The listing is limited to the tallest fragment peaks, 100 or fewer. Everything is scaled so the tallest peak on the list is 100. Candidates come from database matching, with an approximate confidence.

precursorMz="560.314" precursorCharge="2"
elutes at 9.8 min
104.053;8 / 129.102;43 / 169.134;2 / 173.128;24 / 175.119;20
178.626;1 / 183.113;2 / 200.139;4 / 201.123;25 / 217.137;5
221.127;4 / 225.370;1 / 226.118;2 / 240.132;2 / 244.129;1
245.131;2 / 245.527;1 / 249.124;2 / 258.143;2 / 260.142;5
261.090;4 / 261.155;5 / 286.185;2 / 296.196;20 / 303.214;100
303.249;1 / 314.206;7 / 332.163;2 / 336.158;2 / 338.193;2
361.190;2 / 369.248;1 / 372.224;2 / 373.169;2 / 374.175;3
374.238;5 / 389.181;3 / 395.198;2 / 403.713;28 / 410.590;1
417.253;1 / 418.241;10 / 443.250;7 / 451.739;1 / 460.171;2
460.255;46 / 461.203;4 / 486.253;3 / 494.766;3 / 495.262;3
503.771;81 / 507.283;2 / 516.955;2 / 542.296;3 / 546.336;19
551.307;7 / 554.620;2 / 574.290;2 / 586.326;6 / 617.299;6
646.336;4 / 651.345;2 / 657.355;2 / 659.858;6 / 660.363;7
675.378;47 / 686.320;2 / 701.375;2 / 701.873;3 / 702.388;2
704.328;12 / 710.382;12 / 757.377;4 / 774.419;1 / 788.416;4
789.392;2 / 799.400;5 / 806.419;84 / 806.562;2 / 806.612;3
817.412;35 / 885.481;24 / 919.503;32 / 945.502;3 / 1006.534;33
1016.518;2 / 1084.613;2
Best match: ISIMEKDKR
Match probability: 0.99
Mods: none; Share of listed intensity explained: 76%; Backbone bonds with an ion: 8 of 8; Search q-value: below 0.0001
Peak assignments:
immonium M	104.053
a(2)+	173.128
y(1)+	175.119
b(2)-H2O+	183.113
b(2)+	201.123
internal-IM-CO	217.137
internal-EK-H2O	240.132
internal-KD	244.129
internal-IM	245.131
internal-EK	258.143
internal-ME	261.090
y(2)-NH3+	286.185
b(3)-H2O+	296.196
y(2)+	303.214
b(3)+	314.206
internal-SIM	332.163
y(5)++	338.193
internal-KDK	372.224
internal-EKD	373.169
internal-IME	374.175
y(6)-NH3++	395.198
y(6)++	403.713
y(3)+	418.241
y(7)-NH3++	451.739
y(7)++	460.255
internal-SIME	461.203
y(8)-H2O++	494.766
y(8)-NH3++	495.262
y(8)++	503.771
y(4)+	546.336
precursor-H2O++	551.307
b(5)+	574.290
y(5)+	675.378
b(6)+	702.388
y(6)-NH3+	789.392
b(7)-H2O+	799.400
y(6)+	806.419
b(7)+	817.412
y(7)+	919.503
b(8)+	945.502
y(8)+	1006.534
Probably co-isolated: MKTFSAKPQEVERK [z=3] - b(2)+ 260.142, b(3)+ 361.190, y(5)+ 660.363, y(7)+ 885.481, y(9)+ 1084.613

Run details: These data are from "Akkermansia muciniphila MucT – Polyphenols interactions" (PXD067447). This one is from Akkermansia muciniphila ATCC BAA-835. Sample details: strain: MucT (ATCC BAA-835); material: cells; medium: basal medium; treatment: vehicle control; time: 12 h. The peptides result from digestion with trypsin. Spectra were acquired by HCD fragmentation; the instrument was Orbitrap Exploris 480.